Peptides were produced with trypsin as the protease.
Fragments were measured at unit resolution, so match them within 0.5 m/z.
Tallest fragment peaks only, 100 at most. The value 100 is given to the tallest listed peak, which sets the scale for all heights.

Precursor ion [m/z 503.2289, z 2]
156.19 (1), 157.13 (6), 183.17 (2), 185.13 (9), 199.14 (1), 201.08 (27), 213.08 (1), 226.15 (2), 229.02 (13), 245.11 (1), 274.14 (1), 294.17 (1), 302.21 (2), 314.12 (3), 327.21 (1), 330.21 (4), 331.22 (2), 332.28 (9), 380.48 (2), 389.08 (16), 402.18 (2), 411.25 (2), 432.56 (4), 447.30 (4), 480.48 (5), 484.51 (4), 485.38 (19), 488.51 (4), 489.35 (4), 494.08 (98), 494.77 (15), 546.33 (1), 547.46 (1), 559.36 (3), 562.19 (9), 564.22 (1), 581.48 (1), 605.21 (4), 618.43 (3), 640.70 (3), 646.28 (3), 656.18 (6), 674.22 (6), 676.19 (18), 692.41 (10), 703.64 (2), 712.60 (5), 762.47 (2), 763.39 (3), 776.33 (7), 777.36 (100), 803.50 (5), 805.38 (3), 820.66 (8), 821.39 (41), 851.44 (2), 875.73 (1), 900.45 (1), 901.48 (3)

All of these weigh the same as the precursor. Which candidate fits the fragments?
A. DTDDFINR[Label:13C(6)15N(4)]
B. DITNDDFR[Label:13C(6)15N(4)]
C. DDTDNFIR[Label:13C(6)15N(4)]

Which one? B, DITNDDFR[Label:13C(6)15N(4)].

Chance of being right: 99%
Explained peaks:
185.13  y1
201.08  a2
229.02  b2
302.21  a3
314.12  y2-H2O
330.21  b3
332.28  y2
389.08  y6++
447.30  y3
494.08  p-H2O++
559.36  b5
562.19  y4
646.28  a6
656.18  b6-H2O
674.22  b6
676.19  y5
777.36  y6
821.39  b7